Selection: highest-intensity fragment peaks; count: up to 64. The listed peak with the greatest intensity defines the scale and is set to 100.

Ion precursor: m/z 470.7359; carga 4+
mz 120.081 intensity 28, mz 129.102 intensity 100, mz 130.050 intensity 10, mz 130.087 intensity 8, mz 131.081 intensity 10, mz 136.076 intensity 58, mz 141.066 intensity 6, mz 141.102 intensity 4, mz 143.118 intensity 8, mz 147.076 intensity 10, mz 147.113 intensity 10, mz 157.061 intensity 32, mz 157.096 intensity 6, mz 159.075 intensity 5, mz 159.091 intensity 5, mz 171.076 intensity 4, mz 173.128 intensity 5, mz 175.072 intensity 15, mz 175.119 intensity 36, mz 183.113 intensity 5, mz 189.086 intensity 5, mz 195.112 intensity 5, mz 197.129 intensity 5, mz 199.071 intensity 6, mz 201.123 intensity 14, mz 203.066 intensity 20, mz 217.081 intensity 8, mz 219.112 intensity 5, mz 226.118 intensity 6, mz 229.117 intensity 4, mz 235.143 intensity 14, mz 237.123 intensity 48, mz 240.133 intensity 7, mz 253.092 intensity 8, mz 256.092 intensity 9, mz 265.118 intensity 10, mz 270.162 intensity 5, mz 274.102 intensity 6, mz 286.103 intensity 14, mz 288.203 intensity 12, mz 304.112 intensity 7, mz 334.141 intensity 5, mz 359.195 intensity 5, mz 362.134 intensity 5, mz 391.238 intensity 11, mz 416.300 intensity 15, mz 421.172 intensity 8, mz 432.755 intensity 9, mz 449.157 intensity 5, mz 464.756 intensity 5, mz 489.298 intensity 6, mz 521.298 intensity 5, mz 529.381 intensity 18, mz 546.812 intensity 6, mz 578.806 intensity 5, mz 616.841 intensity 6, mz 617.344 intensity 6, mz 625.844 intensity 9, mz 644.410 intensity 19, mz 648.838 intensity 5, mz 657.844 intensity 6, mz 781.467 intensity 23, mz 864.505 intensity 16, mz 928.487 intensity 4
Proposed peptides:
#1 SDTYVGTDIM[Oxidation]HDIKLR (0.99)
Calculated mass: 1878.9146 Da
Share of listed intensity explained: 43%
Bonds covered: 12 of 15
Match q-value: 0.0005
Precursor neutral mass: 1878.914 Da
Order taken from the database: S1-D2, Y4-V5, G6-T7
Peaks accounted for:
175.119  y1
288.203  y2
416.300  y3
529.381  y4
644.410  y5
781.467  y6
391.238  y6^2
464.756  y7^2
521.298  y8^2
578.806  y9^2
657.844  y11^2
203.066  b2
304.112  b3
864.505  y7-CH4SO
432.755  y7-CH4SO^2
489.298  y8-CH4SO^2
546.812  y9-CH4SO^2
625.844  y11-CH4SO^2
648.838  y11-H2O^2
286.103  b3-H2O
175.072  a2
256.092  internal GTD-H2O
274.102  internal GTD
136.076  imm Y

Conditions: Digestion enzyme: trypsin. MS instrument: Q Exactive | fragmentation: HCD.